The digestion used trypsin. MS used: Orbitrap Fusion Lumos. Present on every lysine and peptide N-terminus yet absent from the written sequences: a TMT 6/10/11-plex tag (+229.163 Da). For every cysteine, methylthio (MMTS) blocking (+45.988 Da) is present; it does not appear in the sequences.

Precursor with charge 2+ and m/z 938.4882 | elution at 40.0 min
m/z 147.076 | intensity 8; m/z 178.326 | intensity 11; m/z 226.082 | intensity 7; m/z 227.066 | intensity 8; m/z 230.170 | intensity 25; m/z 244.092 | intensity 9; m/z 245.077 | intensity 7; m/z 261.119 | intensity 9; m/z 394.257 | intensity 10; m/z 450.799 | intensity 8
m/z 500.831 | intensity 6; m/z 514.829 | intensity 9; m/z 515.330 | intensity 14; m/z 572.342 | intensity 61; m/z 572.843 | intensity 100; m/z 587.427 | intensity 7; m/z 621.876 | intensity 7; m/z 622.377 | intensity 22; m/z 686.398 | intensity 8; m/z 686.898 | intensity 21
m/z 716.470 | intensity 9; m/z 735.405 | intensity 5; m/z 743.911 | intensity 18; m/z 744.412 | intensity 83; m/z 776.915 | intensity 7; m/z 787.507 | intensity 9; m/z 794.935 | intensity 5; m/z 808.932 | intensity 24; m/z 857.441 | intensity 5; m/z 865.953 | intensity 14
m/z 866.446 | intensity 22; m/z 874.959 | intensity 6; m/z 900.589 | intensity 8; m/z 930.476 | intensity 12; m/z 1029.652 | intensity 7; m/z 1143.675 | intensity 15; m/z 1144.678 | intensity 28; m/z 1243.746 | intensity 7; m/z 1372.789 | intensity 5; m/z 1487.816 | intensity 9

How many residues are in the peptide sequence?
12 residues in total.

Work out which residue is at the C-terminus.
It is glutamine (Q).

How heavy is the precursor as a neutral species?
Using (m/z − 1.00728) × 2, the mass is 1874.962 Da.

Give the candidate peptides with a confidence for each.
KEALQDVEDENQ (0.99)

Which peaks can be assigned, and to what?
* 147.076 = y1
* 261.119 = y2
* 587.427 = b1
* 716.470 = b2
* 787.507 = b3
* 900.589 = b4
* 1143.675 = b6
* 572.342 = b6^2
* 621.876 = b7^2
* 686.398 = b8^2
* 743.911 = b9^2
* 244.092 = y2-NH3
* 230.170 = tag ion

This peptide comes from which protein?
14-3-3 protein epsilon (Ywhae, P62259), residues 244 to 255.

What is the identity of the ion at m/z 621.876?
For m/z 621.876, the assignment is b7^2: the first 7 residues (KEALQDV), charge 2+.

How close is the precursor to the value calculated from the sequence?
The error is -0.5 ppm, given a calculated m/z of 938.4886.

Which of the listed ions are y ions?
y1 and y2.